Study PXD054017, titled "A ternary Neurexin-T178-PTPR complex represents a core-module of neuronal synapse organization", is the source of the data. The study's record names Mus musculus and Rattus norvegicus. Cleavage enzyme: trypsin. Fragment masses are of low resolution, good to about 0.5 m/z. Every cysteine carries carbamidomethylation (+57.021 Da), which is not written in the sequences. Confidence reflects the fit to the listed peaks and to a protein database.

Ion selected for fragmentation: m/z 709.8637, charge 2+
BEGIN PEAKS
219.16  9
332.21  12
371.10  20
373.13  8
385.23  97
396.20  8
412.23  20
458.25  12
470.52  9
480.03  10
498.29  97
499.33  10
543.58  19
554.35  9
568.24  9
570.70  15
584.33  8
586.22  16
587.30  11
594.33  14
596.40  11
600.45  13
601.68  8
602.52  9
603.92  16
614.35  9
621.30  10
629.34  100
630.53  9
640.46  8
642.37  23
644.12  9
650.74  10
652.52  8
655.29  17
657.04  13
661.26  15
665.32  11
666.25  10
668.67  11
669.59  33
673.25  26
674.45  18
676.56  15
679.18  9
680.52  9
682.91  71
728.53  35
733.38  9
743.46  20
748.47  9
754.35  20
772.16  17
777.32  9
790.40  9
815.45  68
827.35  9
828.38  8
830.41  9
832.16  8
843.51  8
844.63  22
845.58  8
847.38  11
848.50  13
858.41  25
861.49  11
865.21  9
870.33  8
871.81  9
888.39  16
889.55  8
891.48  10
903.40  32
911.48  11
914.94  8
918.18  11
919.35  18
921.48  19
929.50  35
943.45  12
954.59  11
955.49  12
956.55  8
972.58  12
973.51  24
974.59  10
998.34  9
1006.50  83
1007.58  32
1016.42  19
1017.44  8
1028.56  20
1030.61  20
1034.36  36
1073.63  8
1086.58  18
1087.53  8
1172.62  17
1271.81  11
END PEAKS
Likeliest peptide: EMQSQSVMLPLR
Confidence: 99%
Modifications: none; Intensity explained: 33%; Cleavages seen: 7 of 11; Measured neutral mass: 1417.713 Da
Ion assignments: b3-H2O 371.10 | y3 385.23 | y4 498.29 | y4+i 499.33 | b5-H2O 586.22 | y5 629.34 | y5+i 630.53 | b6-H2O 673.25 | y6 728.53 | b7 790.40 | y7 815.45 | b8-H2O 903.40 | y8 943.45 | b9-H2O 1016.42 | y9 1030.61 | b9 1034.36